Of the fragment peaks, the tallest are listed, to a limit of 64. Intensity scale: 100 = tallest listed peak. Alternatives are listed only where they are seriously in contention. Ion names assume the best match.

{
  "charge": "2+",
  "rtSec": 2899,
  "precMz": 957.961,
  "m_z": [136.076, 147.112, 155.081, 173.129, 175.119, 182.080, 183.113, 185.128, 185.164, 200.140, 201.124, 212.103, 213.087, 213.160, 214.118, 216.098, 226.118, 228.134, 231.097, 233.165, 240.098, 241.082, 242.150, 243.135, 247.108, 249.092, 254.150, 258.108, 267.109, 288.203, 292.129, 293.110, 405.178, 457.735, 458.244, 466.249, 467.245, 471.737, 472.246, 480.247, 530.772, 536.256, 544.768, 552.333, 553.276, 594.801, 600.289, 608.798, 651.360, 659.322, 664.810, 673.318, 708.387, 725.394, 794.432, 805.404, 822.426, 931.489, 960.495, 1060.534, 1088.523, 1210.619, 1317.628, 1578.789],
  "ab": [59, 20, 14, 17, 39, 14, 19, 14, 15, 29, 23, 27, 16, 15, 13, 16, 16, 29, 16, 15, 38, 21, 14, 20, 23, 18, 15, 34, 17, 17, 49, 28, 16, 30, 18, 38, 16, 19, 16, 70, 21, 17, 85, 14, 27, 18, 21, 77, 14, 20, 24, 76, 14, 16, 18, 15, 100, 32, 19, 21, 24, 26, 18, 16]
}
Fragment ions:
y1 +Y: 182.080
b3 +RFY: 467.245
b5 +LA: 651.360
b6 +G: 708.387
b7 +N: 822.426
b8++ +H: 480.247
b9 +E: 1088.523
b9++: 544.768
b10++ +Q: 608.798
b11++ +E: 673.318
y2-H2O: 292.129
y2-NH3: 293.110
b7-NH3: 805.404
b8-NH3++: 471.737
b9-NH3++: 536.256
b10-NH3++: 600.289
b11-NH3++: 664.810
a7: 794.432
a9: 1060.534
LA internal: 185.128
EQ-H2O internal: 240.098
LQ internal: 242.150
EQ internal: 258.108
HE internal: 267.109
QEF internal: 405.178
Y immonium: 136.076
Candidates:
1) RFYLAGNHEQEFLQY - 99%
Mods: none
Molecular formula: C89H123N23O25
Theoretical neutral mass: 1913.9060 Da
Explained intensity: 53%
Bonds covered: 9 of 14
Neutral mass: 1913.907 Da
Residues the ladder does not order: R1-Y3, L4-A5, F12-Q14

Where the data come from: The digesting enzyme was trypsin. How were the ions fragmented? By HCD.